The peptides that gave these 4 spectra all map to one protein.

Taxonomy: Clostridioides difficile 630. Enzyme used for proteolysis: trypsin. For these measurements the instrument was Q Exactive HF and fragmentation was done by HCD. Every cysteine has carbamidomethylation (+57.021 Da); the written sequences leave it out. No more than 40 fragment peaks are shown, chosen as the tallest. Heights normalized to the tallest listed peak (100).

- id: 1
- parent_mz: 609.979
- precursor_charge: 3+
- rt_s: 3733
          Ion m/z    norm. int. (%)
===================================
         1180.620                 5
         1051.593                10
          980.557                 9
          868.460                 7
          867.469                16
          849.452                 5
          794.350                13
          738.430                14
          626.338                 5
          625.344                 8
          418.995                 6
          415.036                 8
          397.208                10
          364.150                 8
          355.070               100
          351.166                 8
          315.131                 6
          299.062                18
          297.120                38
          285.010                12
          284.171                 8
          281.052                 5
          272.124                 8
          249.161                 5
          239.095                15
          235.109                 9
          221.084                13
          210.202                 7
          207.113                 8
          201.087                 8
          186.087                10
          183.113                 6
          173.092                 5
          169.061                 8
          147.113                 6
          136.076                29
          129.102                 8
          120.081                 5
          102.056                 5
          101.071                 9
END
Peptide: EGQVYAEALELNNLHK
Conf.: very strong
Alternatives: none
Ions assigned:
* 297.120 = b3-18
* 136.076 = Y immonium
* 867.469 = y7
* 738.430 = y6
* 1051.593 = y9
* 980.557 = y8
* 101.071 = Q immonium
* 129.102 = y1-18
* 272.124 = internal AEA
* 364.150 = internal YAE
* 625.344 = y5
* 169.061 = b2-18
* 284.171 = y2
* 147.113 = y1
* 315.131 = b3
* 102.056 = a1
* 849.452 = y7-18
* 626.338 = y11^2
* 1180.620 = y10

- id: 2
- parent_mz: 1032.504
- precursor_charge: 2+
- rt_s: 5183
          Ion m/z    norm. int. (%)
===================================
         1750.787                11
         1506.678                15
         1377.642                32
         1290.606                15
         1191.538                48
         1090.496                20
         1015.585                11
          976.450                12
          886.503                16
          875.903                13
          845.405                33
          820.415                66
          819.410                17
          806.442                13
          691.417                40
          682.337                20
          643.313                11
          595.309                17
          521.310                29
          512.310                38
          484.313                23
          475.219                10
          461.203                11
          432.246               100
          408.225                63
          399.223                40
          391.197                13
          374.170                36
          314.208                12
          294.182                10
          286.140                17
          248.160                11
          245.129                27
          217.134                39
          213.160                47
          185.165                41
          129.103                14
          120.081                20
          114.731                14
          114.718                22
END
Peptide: LVTPFESVTNMYSYPSTK
Conf.: very strong
Alternatives: none
Ions assigned:
* 432.246 = y4
* 1191.538 = y10
* 213.160 = b2
* 185.165 = a2
* 217.134 = internal PF-28
* 374.170 = internal PFE
* 845.405 = y7
* 1377.642 = y12
* 245.129 = internal PF
* 682.337 = y6
* 120.081 = F immonium
* 1090.496 = y9
* 286.140 = internal PST
* 595.309 = y5
* 1506.678 = y13
* 1290.606 = y11
* 129.103 = y1-18
* 875.903 = y15^2
* 976.450 = y8
* 314.208 = b3
* 248.160 = y2
* 1750.787 = y15
* 461.203 = internal PFES
* 475.219 = internal TPFE

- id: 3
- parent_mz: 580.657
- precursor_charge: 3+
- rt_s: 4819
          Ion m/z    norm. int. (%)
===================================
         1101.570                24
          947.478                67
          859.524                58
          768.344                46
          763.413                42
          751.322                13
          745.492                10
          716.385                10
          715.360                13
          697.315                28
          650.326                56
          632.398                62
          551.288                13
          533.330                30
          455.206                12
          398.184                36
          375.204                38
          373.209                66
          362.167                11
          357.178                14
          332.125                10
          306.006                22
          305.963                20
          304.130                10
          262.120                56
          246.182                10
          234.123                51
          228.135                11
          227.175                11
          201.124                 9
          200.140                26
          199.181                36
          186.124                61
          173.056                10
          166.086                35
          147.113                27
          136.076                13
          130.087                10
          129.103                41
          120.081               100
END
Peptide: MSHVNQAINIVSSLVK
Conf.: strong
Alternatives: none
Ions assigned:
* 632.398 = y6
* 859.524 = y8
* 768.344 = b7
* 129.103 = y1-18
* 533.330 = y5
* 697.315 = b6
* 147.113 = y1
* 751.322 = b7-17
* 455.206 = b4
* 246.182 = y2
* 745.492 = y7
* 130.087 = y1-17

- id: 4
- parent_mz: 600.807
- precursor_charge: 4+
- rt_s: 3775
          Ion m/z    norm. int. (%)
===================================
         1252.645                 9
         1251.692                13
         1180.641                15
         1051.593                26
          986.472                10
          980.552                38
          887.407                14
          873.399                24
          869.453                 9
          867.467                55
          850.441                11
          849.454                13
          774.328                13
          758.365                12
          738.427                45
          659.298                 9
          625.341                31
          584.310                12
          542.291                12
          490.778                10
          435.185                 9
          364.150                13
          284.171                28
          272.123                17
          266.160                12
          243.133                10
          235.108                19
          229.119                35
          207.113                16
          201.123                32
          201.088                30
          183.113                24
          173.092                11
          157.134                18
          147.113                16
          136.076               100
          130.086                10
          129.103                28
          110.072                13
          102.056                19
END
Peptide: IDSEKEGQVYAEALELNNLHK
Conf.: very strong
Alternatives: none
Ions assigned:
* 136.076 = Y immonium
* 867.467 = y7
* 738.427 = y6
* 980.552 = y8
* 229.119 = b2
* 201.123 = a2
* 625.341 = y5
* 201.088 = internal AE
* 129.103 = y1-18
* 284.171 = y2
* 1051.593 = y9
* 235.108 = internal YA
* 102.056 = E immonium
* 272.123 = internal AEA
* 147.113 = y1
* 207.113 = internal YA-28
* 1180.641 = y10
* 887.407 = b8
* 110.072 = H immonium
* 849.454 = y7-18
* 364.150 = internal YAE
* 266.160 = y2-18
* 758.365 = b14-18^2
* 850.441 = y7-17
* 173.092 = internal AE-28
* 130.086 = y1-17
* 986.472 = b9
* 243.133 = internal LE
* 490.778 = y8^2
* 435.185 = internal YAEA

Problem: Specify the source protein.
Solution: V-type sodium ATP synthase subunit I (atpI, Q184E8).

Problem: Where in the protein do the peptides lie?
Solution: MSHVNQAINIVSSLVK (65-80), IDSEKEGQVYAEALELNNLHK (95-115), EGQVYAEALELNNLHK (100-115), LVTPFESVTNMYSYPSTK (334-351).

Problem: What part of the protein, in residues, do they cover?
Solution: Coverage = 55/641 residues = 9%.